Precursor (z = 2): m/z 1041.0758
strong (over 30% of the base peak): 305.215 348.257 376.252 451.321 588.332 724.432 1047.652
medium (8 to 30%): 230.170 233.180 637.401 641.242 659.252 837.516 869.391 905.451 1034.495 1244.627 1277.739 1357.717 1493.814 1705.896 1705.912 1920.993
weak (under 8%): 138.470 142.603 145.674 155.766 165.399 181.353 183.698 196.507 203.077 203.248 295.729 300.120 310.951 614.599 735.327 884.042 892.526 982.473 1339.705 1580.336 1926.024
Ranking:
1. [TMTpro]-APN[Deamidated]SETEPLLSWK[TMTpro] - 0.98
Modifications: a TMTpro tag on the N-terminus, deamidation on N3 and a TMTpro tag on K13
Molecular formula: C82[13C]14H151N17[15N]4O29
Precursor error: +1.6 ppm
Backbone bonds with an ion: 9 of 12
Taxon: Mus musculus
Annotation: 300.120 PN[Deamidated]S internal, 305.215 tag ion, 348.257 a1, 376.252 b1, 451.321 y1, 588.332 b3, 637.401 y2, 659.252 PN[Deamidated]SETE internal, 724.432 y3, 837.516 y4, 905.451 b6, 1034.495 b7, 1047.652 y6, 1244.627 b9, 1277.739 y8, 1339.705 b10-H2O, 1357.717 b10, 1493.814 y10, 1705.896 y12

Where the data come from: The sample analysed here came from Mus musculus. Conditions of this sample: strain: C57BL/6J; genotype: wild type; mixed in run: ages 6, 15, 24 and 30 months. The proteins had been digested by trypsin. Spectra from Orbitrap Fusion Lumos.